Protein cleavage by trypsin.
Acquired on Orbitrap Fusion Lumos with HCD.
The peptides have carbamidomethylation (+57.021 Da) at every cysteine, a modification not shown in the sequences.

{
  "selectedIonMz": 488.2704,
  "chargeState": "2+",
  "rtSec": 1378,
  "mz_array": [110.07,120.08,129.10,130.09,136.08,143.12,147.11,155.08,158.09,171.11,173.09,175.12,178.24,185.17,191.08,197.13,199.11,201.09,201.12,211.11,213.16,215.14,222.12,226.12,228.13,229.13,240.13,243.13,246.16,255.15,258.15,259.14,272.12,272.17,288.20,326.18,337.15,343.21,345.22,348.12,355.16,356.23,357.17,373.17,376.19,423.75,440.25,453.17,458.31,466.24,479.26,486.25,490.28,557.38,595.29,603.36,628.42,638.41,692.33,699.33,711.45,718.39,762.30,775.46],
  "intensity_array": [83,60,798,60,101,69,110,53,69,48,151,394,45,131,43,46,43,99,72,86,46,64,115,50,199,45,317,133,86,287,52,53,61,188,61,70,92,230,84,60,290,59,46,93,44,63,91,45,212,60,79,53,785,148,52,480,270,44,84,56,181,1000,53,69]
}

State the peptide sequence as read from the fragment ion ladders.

With m/z 488.2704 and charge 2+, the precursor has a neutral mass of 974.526 Da.

Take water plus a proton (19.018) as the start and read the y series from the C-terminus:
y1 175.12: +156.10 = R
y2 246.16: +71.04 = A
y3 345.22: +99.06 = V
y4 458.31: +113.09 = L/I
y5 557.38: +99.07 = V
y6 628.42: +71.04 = A
y7 775.46: +147.04 = M(+15.99)
Subtracting the last y ion from MH+: 200.07 = a mass that would fit A + E

b ladder from the N-terminus, baseline proton = 1.007:
b2 201.09: +200.08 = a mass that would fit A + E
b3 348.12: +147.03 = M(+15.99)

These singly charged ions give only part of the sequence: [200.08 Da]M[+15.9949]AVLVAR. Each L may be isoleucine.

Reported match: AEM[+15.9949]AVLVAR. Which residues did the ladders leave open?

- AE: calculated 200.080, observed 200.08
Calculated mass 974.522 Da; observed 974.526 Da.

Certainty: 0.95
Peak annotations: 158.09 (y1-NH3), 173.09 (a2), 175.12 (y1), 201.09 (b2), 229.13 (y2-NH3), 246.16 (y2), 345.22 (y3), 348.12 (b3), 355.16 (b4-CH4SO), 458.31 (y4), 479.26 (precursor-H2O 2+), 557.38 (y5), 628.42 (y6), 711.45 (y7-CH4SO), 775.46 (y7)
Probably co-isolated: EKDIFAPR, 2+, precursor 488.27. Ions: 258.15 (b2), 272.17 (y2), 343.21 (y3), 373.17 (b3), 490.28 (y4), 603.36 (y5), 718.39 (y6)